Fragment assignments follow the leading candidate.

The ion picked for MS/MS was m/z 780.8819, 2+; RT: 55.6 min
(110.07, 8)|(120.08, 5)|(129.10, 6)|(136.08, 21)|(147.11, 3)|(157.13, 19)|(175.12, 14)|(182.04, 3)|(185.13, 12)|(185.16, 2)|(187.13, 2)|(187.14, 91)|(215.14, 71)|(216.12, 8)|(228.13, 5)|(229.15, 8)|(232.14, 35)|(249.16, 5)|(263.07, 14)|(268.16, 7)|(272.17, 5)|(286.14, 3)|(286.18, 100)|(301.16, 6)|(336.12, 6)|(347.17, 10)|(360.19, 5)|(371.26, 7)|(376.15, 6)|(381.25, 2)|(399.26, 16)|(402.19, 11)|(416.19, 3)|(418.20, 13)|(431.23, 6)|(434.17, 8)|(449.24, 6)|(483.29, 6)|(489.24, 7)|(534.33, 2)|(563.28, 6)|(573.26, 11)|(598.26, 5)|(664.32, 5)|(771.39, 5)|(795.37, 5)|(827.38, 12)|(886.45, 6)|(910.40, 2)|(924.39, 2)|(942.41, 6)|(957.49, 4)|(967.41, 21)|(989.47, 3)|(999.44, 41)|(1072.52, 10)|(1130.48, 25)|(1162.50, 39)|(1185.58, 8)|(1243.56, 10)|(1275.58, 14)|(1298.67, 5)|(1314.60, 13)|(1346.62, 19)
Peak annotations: 110.07 is imm H; 120.08 is imm F; 175.12 is y1; 263.07 is b2; 376.15 is b3; 489.24 is b4; 886.45 is y8; 957.49 is y9; 1072.52 is y10; 1185.58 is y11; 1298.67 is y12
Proposed sequence: DM[Oxidation]ILDAGAAEVHFR
Estimated probability: 0.90
Other candidates: none found
Modifications: oxidation on M2
Calculated monoisotopic mass: 1559.7402 Da
Bonds covered: 6 of 13
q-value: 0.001
Protein: Amidophosphoribosyltransferase (purF, A1B911)
Species: Paracoccus denitrificans
Order taken from the database: D1-M2, G7-F13

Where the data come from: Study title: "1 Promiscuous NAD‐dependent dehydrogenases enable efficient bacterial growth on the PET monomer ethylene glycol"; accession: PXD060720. The sample was obtained from Paracoccus denitrificans SD1. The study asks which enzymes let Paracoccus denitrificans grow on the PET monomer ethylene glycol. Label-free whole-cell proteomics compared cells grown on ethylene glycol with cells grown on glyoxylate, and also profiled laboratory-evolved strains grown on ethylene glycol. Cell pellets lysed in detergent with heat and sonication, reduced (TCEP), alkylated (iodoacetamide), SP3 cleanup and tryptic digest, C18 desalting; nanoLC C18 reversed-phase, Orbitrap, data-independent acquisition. Sample details: material: cells. The enzyme used for digestion was trypsin. Tandem mass spectra were obtained on Orbitrap Exploris 480 by means of HCD fragmentation.